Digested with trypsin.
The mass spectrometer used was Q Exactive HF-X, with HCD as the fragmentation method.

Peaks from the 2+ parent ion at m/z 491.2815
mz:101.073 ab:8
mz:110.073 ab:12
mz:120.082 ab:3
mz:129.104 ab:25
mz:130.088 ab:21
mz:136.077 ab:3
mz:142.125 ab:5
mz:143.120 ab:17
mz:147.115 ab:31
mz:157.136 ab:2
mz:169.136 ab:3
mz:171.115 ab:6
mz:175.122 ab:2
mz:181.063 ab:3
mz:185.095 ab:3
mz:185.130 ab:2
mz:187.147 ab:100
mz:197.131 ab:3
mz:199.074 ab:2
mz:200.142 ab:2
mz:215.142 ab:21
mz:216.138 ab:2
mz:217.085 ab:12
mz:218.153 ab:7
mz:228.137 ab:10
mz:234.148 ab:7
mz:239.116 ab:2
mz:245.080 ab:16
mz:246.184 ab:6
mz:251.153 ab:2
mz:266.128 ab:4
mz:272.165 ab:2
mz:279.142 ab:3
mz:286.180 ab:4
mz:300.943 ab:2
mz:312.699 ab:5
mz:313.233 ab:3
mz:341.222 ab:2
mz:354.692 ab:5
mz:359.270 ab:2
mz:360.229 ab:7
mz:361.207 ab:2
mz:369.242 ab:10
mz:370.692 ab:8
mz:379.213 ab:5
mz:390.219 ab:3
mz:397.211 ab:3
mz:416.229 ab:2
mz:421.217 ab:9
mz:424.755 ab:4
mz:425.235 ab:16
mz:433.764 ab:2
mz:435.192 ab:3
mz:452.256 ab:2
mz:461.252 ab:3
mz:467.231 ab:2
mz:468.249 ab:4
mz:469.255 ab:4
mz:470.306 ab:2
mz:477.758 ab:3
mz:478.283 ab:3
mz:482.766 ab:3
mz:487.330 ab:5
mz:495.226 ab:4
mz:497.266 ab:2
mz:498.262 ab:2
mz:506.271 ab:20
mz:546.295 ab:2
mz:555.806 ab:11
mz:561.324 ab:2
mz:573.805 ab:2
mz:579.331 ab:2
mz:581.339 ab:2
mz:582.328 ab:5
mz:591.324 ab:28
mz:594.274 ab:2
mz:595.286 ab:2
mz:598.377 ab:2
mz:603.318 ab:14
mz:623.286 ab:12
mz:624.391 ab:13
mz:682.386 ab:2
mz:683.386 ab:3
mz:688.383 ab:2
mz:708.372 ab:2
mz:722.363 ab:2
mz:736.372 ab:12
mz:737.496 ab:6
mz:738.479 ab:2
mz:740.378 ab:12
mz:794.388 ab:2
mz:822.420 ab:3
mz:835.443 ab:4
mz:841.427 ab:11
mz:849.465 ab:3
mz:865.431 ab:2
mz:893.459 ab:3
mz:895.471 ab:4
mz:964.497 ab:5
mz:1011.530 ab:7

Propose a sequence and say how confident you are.
1. DELHQIVK	strong, 90%

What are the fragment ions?
mz,ion
101.073,imm(Q)
110.073,imm(H)
129.104,y1-H2O
130.088,y1-NH3
147.115,y1
217.085,a2
245.080,b2
246.184,y2
312.699,y5²⁺
341.222,internal-QIV
359.270,y3
369.242,y6²⁺
379.213,internal-LHQ
424.755,y7-H2O²⁺
433.764,y7²⁺
467.231,a4
470.306,y4-NH3
478.283,internal-HQIV
482.766,parent-NH3²⁺
487.330,y4
495.226,b4
623.286,b5
624.391,y5
708.372,a6
736.372,b6
835.443,b7

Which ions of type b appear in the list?
b2, b4, b5, b6 and b7.

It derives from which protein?
ATP-dependent Clp protease ATP-binding subunit (KII88_06655, A0AB35FZZ1, Leuconostoc gelidum), residues 726 to 733 (other genes whose proteins hold it: 1).

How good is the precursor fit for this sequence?
Against the calculated m/z of 491.2718, the error is +19.7 ppm.